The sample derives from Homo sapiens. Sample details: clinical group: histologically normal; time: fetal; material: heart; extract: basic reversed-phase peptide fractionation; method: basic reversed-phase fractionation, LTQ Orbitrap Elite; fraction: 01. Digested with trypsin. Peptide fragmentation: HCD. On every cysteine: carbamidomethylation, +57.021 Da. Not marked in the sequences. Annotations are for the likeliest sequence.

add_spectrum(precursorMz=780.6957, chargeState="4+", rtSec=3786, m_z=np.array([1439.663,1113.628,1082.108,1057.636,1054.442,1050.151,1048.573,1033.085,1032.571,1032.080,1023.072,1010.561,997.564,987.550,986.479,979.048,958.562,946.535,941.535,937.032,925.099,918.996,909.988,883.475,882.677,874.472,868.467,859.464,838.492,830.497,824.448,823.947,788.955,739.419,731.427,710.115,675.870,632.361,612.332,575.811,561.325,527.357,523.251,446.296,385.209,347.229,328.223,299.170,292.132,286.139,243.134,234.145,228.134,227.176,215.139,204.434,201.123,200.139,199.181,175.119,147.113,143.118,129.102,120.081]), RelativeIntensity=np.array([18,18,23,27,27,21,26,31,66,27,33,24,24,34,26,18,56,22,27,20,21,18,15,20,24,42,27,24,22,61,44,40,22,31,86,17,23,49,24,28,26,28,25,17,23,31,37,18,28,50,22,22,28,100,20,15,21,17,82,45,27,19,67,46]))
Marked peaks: y1 +K at 147.113, y2 +S at 234.145, y3 +L at 347.229, y4 +V at 446.296, y5 +D at 561.325, y6 +A at 632.361, y7 +V at 731.427, y8 +V at 830.497, y9 +Q at 958.562, y10 +V at 1057.636, y20²⁺ at 1023.072, b2 +LL at 227.176, b3 +T at 328.223, b14²⁺ at 739.419, b15²⁺ +V at 788.955, b16²⁺ +V at 838.492, b20²⁺ at 1032.080, y1-H2O at 129.102, y4-NH3²⁺ at 215.139, y9-NH3 at 941.535, b18-H2O²⁺ at 937.032, b19-H2O²⁺ at 987.550, a2 at 199.181, int(VQ-CO) at 200.139, int(SI) at 201.123, int(VQ) at 228.134, int(TPS) at 286.139, int(AVQ) at 299.170, int(VVAD) at 385.209
Match: LLTPSIHLISGHAHVVSQTAVQVVADVLSK
Match probability: 99%
Next best: none found
Formula: C140H235N39O41 | Precursor error: +1.1 ppm | Explained intensity: 54% | Backbone bonds with an ion: 16 of 29 | Organism: Homo sapiens | Observed mass: 3118.754 Da | Residues whose order the peaks leave open: P4-S10, G11-H14, S17-A20